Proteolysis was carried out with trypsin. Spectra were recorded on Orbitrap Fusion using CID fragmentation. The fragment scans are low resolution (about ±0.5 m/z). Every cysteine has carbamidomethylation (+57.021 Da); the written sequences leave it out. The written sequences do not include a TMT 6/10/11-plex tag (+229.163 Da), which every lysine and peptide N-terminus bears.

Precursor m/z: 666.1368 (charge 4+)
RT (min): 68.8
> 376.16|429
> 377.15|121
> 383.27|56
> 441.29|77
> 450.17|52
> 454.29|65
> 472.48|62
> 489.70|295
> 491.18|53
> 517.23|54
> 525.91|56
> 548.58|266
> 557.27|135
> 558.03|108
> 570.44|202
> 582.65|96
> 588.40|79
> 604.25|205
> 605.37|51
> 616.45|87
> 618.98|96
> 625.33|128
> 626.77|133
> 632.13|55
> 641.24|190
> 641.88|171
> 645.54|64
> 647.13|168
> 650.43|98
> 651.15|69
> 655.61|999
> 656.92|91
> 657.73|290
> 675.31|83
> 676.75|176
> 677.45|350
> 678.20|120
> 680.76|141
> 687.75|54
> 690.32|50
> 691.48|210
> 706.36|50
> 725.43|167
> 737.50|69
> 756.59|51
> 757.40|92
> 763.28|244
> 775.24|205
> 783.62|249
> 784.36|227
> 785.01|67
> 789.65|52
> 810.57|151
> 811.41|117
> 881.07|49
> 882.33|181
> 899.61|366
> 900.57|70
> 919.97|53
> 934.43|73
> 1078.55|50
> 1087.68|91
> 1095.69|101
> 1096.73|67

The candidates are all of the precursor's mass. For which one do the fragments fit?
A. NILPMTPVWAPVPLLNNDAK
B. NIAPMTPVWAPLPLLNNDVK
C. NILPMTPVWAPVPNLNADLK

C.

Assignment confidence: secure, 99%
Assignments:
376.16  y1 +K
604.25  y3 +DL
675.31  y4 +A
789.65  y5 +N
655.61  y10++
784.36  y12++ +WA
882.33  y14++ +PV
570.44  b3 +NIL
899.61  b6 +PMT
1095.69  b8 +PV
725.43  b11++ +WAP
472.48  y2-NH3
650.43  b4-NH3
775.24  b12++ or y12-H2O++
377.15  y1 isotope
605.37  y3 isotope
900.57  b6 isotope